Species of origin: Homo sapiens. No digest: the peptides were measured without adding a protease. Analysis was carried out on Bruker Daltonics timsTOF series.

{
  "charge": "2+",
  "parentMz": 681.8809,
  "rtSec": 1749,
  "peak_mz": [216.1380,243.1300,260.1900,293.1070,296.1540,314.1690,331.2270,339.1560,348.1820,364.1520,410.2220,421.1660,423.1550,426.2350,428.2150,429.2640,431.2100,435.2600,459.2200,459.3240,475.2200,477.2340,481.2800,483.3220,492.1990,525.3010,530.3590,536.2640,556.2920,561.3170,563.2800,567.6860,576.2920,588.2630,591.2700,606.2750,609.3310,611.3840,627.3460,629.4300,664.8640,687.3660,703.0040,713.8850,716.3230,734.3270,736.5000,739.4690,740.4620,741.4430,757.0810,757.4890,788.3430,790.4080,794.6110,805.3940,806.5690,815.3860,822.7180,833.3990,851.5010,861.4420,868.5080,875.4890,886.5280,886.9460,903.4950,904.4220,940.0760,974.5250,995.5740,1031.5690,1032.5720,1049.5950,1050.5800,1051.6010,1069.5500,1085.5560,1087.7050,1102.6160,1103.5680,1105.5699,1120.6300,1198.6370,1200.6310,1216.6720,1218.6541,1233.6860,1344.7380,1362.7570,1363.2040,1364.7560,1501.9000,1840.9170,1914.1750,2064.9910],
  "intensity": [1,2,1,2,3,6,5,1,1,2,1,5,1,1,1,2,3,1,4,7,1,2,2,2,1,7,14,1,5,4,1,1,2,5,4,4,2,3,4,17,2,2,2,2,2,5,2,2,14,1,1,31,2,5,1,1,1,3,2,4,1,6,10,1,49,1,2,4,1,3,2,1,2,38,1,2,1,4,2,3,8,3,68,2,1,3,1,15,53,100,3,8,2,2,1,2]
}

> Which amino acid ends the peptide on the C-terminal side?
It is lysine (K).

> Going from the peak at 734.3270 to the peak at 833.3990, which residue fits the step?
Taking the difference yields 99.0720, in agreement with valine (V), residue mass 99.0684.

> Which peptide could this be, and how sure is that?
ELAYEQVAKALK (almost certain)

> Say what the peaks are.
- y2, 260.1900
- y3, 331.2270
- y4, 459.3240
- y5, 530.3590
- y6, 629.4300
- y7, 757.4890
- y8, 886.5280
- y9, 1049.5950
- y9(2+), 525.3010
- y10, 1120.6300
- y11, 1233.6860
- b2, 243.1300
- b3, 314.1690
- b4, 477.2340
- b5, 606.2750
- b6, 734.3270
- b7, 833.3990
- b8, 904.4220
- b10, 1103.5680
- b11, 1216.6720
- y7-NH3, 740.4620
- y8-H2O, 868.5080
- y8-NH3(2+), 435.2600
- y9-H2O, 1031.5690
- y9-NH3, 1032.5720
- y10-H2O, 1102.6160
- b3-H2O, 296.1540
- b4-H2O, 459.2200
- b5-H2O, 588.2630
- b6-H2O, 716.3230
- b7-H2O, 815.3860
- b10-H2O, 1085.5560
- b11-H2O, 1198.6370
- a7, 805.3940
- p, 1362.7570
- internal-YE, 293.1070
- internal-AYE, 364.1520
- internal-YEQ, 421.1660
- internal-EQVA, 428.2150
- internal-AYEQ, 492.1990

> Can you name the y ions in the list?
y2, y3, y4, y5, y6, y7, y8, y9, y10 and y11.